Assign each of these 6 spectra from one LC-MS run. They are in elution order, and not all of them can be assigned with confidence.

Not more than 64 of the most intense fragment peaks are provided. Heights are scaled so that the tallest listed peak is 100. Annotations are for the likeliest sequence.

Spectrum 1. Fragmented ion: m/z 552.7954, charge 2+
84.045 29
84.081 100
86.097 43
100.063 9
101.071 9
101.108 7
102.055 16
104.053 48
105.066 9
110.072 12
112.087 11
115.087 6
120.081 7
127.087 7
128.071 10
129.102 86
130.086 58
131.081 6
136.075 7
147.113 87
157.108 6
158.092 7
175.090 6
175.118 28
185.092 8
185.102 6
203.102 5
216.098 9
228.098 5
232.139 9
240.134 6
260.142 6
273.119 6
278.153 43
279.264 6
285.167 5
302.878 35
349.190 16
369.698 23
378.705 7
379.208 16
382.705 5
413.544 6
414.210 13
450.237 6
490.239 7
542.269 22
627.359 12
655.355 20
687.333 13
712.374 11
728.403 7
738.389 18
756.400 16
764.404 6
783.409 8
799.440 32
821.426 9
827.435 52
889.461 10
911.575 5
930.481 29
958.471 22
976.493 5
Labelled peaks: 147.113 -> y1+, 278.153 -> y2+, 349.190 -> y3+, 450.237 -> y4+, 285.167 -> b2+, 414.210 -> b3+, 542.269 -> b4+, 655.355 -> b5+, 756.400 -> b6+, 378.705 -> b6++, 827.435 -> b7+, 958.471 -> b8+, 129.102 -> y1-H2O+, 130.086 -> y1-NH3+, 260.142 -> y2-H2O+, 738.389 -> b6-H2O+, 369.698 -> b6-H2O++, 627.359 -> a5+, 728.403 -> a6+, 799.440 -> a7+, 930.481 -> a8+, 84.045 -> Imm-Q-NH3, 84.081 -> Imm-K-NH3, 86.097 -> Imm-L/I, 101.071 -> Imm-Q, 101.108 -> Imm-K, 104.053 -> Imm-M, 112.087 -> Imm-R-NH3
Possible peptides: {"RQQ(deam)QLTAMK": 0.90, "RQ(deam)QQLTAMK": 0.05}
Error: +0.5 ppm | Order not shown by the fragments: R1-Q2

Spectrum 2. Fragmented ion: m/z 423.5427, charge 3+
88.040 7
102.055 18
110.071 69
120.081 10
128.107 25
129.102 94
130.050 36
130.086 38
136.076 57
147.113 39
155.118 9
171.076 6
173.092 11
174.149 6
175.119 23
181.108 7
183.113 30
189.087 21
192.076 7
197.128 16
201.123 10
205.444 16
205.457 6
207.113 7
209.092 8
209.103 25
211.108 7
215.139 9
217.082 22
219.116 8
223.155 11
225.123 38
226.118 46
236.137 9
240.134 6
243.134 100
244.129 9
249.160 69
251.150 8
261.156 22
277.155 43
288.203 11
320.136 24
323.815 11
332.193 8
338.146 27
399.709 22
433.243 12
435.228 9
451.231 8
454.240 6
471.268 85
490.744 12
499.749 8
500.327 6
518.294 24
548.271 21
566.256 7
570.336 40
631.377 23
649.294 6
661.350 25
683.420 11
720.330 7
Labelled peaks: 147.113 -> y1+, 261.156 -> y2+, 332.193 -> y3+, 433.243 -> y4+, 548.271 -> y5+, 661.350 -> y6+, 399.709 -> y7++, 435.228 -> y8++, 499.749 -> y9++, 129.102 -> y1-H2O+, 130.086 -> y1-NH3+, 244.129 -> y2-NH3+, 490.744 -> y9-H2O++, 130.050 -> a1+, 243.134 -> a2+, 320.136 -> int. EAH-H2O, 338.146 -> int. EAH, 451.231 -> int. LEAH, 88.040 -> Imm-D, 102.055 -> Imm-E, 110.071 -> Imm-H
Possible peptides: {"(ac)-DLEAHIDTANK": 0.85, "none of these": 0.15}
Error: +1.4 ppm | Order not shown by the fragments: D1-L2

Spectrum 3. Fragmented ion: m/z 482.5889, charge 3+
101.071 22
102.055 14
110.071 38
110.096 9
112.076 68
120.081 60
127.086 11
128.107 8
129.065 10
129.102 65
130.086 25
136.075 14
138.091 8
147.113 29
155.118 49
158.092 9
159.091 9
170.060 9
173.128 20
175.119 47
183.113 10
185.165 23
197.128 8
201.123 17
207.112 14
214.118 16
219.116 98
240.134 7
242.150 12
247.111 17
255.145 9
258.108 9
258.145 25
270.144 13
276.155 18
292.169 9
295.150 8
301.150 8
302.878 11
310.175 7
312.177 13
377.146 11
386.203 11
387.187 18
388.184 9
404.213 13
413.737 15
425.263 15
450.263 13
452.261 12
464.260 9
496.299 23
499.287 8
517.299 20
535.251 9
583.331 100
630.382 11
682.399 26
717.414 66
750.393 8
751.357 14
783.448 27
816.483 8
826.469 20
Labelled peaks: 175.119 -> y1+, 312.177 -> y2+, 425.263 -> y3+, 496.299 -> y4+, 583.331 -> y5+, 292.169 -> y5++, 682.399 -> y6+, 783.448 -> y7+, 301.150 -> b3+, 388.184 -> b4+, 535.251 -> b5+, 158.092 -> y1-NH3+, 295.150 -> y2-NH3+, 240.134 -> int. VSA-H2O, 258.145 -> int. VSA, 101.071 -> Imm-Q, 110.071 -> Imm-H, 120.081 -> Imm-F
Possible peptides: {"KGS(fo)SFQTVSALHR": 0.35, "KGSS(fo)FQTVSALHR": 0.30, "K(fo)GSSFQTVSALHR": 0.20, "none of these": 0.15}

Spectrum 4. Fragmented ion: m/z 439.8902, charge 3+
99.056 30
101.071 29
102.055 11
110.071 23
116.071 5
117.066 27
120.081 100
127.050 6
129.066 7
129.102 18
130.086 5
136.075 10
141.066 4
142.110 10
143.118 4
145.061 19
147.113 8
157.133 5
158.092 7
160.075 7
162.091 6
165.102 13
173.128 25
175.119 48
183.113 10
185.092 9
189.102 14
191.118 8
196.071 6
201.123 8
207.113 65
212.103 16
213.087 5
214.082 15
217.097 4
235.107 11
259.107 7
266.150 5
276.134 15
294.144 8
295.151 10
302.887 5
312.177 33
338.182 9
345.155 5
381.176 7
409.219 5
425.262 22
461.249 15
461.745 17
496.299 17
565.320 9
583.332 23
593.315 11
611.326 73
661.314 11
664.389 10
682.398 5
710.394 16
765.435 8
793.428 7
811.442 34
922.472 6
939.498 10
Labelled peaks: 175.119 -> y1+, 312.177 -> y2+, 425.262 -> y3+, 496.299 -> y4+, 611.326 -> y5+, 710.394 -> y6+, 811.442 -> y7+, 939.498 -> y8+, 145.061 -> b2+, 158.092 -> y1-NH3+, 295.151 -> y2-NH3+, 593.315 -> y5-H2O+, 793.428 -> y7-H2O+, 922.472 -> y8-NH3+, 461.249 -> y8-H2O++, 461.745 -> y8-NH3++, 127.050 -> b2-H2O+, 214.082 -> b3-H2O+, 117.066 -> a2+, 173.128 -> int. TV-CO, 183.113 -> int. TV-H2O, 201.123 -> int. TV, 207.113 -> int. SF-CO, 217.097 -> int. SF-H2O, 235.107 -> int. SF, 276.134 -> int. FQ, 101.071 -> Imm-Q, 110.071 -> Imm-H, 120.081 -> Imm-F
Possible peptides: {"GSSFQTVS(fo)ALHR": 0.90}
Error: +1.1 ppm | Order not shown by the fragments: G1-S2, S3-F4

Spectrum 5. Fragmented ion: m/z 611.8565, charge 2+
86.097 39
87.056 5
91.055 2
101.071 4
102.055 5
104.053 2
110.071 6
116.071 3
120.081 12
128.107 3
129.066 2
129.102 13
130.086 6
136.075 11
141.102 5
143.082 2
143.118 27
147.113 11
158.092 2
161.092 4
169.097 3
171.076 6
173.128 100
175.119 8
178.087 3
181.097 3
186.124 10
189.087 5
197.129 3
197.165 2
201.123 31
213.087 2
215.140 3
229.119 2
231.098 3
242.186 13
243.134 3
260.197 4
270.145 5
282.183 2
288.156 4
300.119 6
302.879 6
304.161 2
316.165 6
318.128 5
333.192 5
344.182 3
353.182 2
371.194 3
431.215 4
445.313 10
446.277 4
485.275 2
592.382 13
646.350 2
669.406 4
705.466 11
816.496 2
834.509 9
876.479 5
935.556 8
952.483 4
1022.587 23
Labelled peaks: 147.113 -> y1+, 260.197 -> y2+, 445.313 -> y3+, 592.382 -> y4+, 705.466 -> y5+, 834.509 -> y6+, 935.556 -> y7+, 1022.587 -> y8+, 201.123 -> b2+, 288.156 -> b3+, 129.102 -> y1-H2O+, 130.086 -> y1-NH3+, 242.186 -> y2-H2O+, 816.496 -> y6-H2O+, 270.145 -> b3-H2O+, 371.194 -> b4-H2O+, 173.128 -> a2+, 161.092 -> int. ST-CO, 171.076 -> int. ST-H2O, 189.087 -> int. ST, 213.087 -> int. TE-H2O, 215.140 -> int. EL-CO, 231.098 -> int. TE, 243.134 -> int. EL, 300.119 -> int. STE-H2O, 318.128 -> int. STE, 333.192 -> int. FK(cam), 344.182 -> int. TEL, 431.215 -> int. LSTE, 446.277 -> int. LFK(cam), 86.097 -> Imm-L/I, 102.055 -> Imm-E, 120.081 -> Imm-F
Possible peptides: {"SLSTELFK(cam)LK": 0.45, "SLSTELFK(cam)IK": 0.45}

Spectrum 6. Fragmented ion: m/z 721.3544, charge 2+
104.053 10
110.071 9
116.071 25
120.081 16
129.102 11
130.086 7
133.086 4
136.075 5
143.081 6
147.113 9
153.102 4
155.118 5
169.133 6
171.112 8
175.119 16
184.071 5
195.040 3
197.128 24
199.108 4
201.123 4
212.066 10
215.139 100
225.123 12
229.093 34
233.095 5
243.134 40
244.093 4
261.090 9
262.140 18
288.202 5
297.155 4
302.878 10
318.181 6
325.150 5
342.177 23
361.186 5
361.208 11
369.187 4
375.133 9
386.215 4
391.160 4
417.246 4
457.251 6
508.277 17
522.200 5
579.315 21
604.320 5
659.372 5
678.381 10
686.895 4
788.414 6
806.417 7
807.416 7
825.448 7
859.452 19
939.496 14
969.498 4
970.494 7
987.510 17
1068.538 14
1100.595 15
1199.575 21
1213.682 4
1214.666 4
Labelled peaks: 147.113 -> y1+, 262.140 -> y2+, 361.208 -> y3+, 508.277 -> y4+, 579.315 -> y5+, 678.381 -> y6+, 825.448 -> y7+, 939.496 -> y8+, 1068.538 -> y9+, 1199.575 -> y10+, 243.134 -> b2+, 129.102 -> y1-H2O+, 130.086 -> y1-NH3+, 225.123 -> b2-H2O+, 116.071 -> a1+, 215.139 -> a2+, 171.112 -> int. VA, 233.095 -> int. ME-CO, 244.093 -> int. EN, 261.090 -> int. ME, 318.181 -> int. FVA, 361.186 -> int. NFV, 375.133 -> int. MEN, 391.160 -> int. ENF, 417.246 -> int. VAFV, 522.200 -> int. MENF, 104.053 -> Imm-M, 120.081 -> Imm-F
Possible peptides: {"(ac)-TVMENFVAFVDK": 0.80, "none of these": 0.20}

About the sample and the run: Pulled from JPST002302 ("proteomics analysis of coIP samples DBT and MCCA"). The sample was obtained from Mus musculus. Cleavage enzyme: trypsin. The spectra come from Q Exactive, and fragmentation was by HCD.